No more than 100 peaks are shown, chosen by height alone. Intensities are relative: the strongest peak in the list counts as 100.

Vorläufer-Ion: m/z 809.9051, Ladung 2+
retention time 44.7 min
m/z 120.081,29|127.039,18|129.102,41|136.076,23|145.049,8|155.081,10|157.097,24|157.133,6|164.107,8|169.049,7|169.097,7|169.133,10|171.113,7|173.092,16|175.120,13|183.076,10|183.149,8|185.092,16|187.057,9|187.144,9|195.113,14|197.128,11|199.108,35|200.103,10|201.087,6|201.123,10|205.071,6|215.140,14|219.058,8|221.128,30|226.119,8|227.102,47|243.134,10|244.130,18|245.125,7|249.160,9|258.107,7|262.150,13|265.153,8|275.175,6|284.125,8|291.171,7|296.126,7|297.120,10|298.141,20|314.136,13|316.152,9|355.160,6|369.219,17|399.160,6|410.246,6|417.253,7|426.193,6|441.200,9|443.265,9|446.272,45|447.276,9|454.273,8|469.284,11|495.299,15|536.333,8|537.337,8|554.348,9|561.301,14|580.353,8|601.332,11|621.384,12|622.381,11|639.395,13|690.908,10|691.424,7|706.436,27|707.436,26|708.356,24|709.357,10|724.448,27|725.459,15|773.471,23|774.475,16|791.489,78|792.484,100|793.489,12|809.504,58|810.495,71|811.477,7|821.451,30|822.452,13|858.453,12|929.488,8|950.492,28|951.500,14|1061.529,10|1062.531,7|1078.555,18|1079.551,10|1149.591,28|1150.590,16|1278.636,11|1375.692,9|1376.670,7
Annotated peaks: 175.12 [y1 +R] | 262.15 [y2 +S] | 446.27 [y4 +AI] | 561.30 [y5 +D] | 821.45 [y7 +LF] | 950.49 [y8 +E] | 1078.56 [y9 +Q] | 1149.59 [y10 +A] | 1278.64 [y11 +E] | 1375.69 [y12 +P] | 157.10 [b2 +GV] | 244.13 [b3 +S] | 245.13 [y2-NH3] | 1061.53 [y9-NH3] | 226.12 [b3-H2O] | 129.10 [a2] | 296.13 [internal SPE-H2O] | 298.14 [internal PEA] | 314.14 [internal SPE] | 120.08 [imm. F] | 447.28 [y4 isotope] | 822.45 [y7 isotope] | 951.50 [y8 isotope] | 1062.53 [y9-NH3 isotope] | 1079.55 [y9 isotope] | 1150.59 [y10 isotope]
Peptide candidates:
* GVSPEAQELFDAISR, probability 0.99
Mods: none; Chemical formula: C70H111N19O25; Calculated monoisotopic mass: 1617.7999 Da; Backbone bonds with an ion: 11 of 14; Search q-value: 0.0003; From protein: AD domain-containing protein (AA0117_g11405, A0A177D7L7)

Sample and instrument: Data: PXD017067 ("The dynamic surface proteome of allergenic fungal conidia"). Enzyme used for proteolysis: trypsin. Acquisition instrument: Q Exactive.